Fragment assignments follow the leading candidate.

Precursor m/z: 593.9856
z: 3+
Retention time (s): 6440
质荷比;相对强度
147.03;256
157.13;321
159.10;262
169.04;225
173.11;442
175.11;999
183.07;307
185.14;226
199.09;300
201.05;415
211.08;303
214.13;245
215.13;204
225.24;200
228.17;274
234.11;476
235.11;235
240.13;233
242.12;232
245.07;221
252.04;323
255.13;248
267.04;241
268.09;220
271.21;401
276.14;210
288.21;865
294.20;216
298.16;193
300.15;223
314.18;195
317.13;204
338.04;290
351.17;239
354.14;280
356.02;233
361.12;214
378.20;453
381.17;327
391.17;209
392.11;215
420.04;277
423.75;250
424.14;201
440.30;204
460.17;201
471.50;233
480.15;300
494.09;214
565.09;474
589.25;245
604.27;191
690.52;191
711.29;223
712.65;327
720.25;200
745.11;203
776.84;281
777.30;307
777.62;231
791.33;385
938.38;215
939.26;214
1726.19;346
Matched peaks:
157.13	y1-H2O
175.11	y1
211.08	b2-NH3
228.17	b2
271.21	y2-NH3
288.21	y2
440.30	b4-H2O
589.25	y5
604.27	y10^2+
711.29	b6-H2O
712.65	y12^2+
720.25	y6
777.30	y13^2+
791.33	y7
938.38	y8
Putative peptide: VKETDRLFAMATELR
Match confidence: firm, 99%
Elemental formula: C77H130N22O24S | Theoretical neutral mass: 1778.9349 Da | Backbone bonds with an ion: 9 of 14 | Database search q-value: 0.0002 | Protein's organism: Escherichia coli | Measured neutral mass: 1778.935 Da | Order taken from the database: V1-K2, T4-D5, R6-L7, A11-E13

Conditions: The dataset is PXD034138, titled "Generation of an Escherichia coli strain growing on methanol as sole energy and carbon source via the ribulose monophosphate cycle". The sample under study is from Escherichia coli. The study compares the proteome of an ancestral methanol-dependent Escherichia coli strain (BW25113 ΔfrmA ΔtpiA expressing mdh, hps and phi) grown on methanol plus pyruvate with that of an evolved synthetic methylotroph grown on methanol alone. Five biological replicate cultures per strain were harvested at mid-exponential phase and analysed by label-free proteomics. Cell pellets were lysed in 8 M urea by sonication, then reduced (TCEP), alkylated (iodoacetamide) and digested with trypsin. Peptides were desalted on C18 and analysed by nanoLC (M-Class, C18) on an Orbitrap Fusion Lumos. Sample details: material: cells. The proteins were cleaved with trypsin. Data were collected on Orbitrap Fusion Lumos. MS2 resolution: low (0.5 m/z tolerance).